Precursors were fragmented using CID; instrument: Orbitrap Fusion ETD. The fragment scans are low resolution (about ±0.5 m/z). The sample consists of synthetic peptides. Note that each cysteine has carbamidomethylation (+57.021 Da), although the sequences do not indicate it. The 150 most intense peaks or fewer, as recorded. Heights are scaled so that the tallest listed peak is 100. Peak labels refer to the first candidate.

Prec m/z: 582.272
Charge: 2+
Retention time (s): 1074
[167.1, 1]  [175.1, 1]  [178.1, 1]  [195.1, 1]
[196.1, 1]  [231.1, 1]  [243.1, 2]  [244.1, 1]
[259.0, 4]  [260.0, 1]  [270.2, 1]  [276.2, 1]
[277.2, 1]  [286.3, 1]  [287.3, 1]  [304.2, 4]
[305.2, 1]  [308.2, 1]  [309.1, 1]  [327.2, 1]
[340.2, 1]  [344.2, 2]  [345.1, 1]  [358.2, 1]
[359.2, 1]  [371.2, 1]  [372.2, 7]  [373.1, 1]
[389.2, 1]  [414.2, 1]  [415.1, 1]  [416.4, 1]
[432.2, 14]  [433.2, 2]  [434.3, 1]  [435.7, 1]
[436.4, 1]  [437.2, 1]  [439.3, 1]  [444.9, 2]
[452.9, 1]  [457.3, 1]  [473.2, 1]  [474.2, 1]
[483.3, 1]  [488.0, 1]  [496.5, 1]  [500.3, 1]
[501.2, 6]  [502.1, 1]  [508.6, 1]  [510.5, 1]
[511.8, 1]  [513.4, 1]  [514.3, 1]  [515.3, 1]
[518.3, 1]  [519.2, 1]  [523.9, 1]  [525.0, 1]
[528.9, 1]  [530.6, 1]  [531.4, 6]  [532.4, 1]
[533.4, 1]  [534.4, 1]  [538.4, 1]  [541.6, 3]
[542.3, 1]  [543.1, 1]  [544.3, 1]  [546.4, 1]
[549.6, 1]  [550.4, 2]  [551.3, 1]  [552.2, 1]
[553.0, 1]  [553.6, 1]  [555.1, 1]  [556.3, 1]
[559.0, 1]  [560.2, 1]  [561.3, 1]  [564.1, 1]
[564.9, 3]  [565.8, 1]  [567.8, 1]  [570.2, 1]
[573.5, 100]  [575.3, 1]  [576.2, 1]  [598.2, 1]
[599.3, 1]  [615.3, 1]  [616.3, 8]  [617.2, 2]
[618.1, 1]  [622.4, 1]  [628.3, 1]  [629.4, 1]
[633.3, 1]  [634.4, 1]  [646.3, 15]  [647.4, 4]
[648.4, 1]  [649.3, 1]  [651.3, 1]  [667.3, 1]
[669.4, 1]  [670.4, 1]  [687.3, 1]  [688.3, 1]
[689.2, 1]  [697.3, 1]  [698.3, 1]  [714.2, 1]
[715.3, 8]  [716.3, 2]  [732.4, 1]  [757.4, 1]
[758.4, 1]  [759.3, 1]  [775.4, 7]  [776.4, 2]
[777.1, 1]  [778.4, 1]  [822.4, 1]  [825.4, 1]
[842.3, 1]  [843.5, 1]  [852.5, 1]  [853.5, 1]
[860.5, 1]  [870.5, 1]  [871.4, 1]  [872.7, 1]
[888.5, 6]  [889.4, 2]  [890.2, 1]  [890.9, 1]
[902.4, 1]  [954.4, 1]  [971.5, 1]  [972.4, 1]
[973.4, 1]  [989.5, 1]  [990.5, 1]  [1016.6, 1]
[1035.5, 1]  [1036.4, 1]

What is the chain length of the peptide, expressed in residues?
Length: 9 residues.

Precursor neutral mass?
The neutral mass is 1162.529 Da, from (m/z − 1.00728) × 2.

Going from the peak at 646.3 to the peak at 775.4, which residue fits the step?
Difference 129.1, in line with glutamate (E) (residue mass 129.0).

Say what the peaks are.
259.0 = b2-NH3, 304.2 = y2, 372.2 = b3-NH3, 373.1 = b3-NH3 isotope, 432.2 = y3, 433.2 = y3 isotope, 444.9 = y7++, 501.2 = b4-NH3, 502.1 = b4-NH3 isotope, 531.4 = y4, 532.4 = y4 isotope, 573.5 = precursor-H2O++, 616.3 = b5-NH3, 617.2 = b5-NH3 isotope, 646.3 = y5, 647.4 = y5 isotope, 715.3 = b6-NH3, 716.3 = b6-NH3 isotope, 775.4 = y6, 776.4 = y6 isotope, 888.5 = y7, 889.4 = y7 isotope

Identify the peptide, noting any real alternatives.
QM[+15.9949]LEDVQER (confidence 99%)

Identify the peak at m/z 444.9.
The peak at m/z 444.9 is assigned to y7++, which represents the last 7 residues (LEDVQER), charge 2+.

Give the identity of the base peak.
m/z 573.5 is assigned as precursor-H2O++, that is, the whole peptide after loss of water.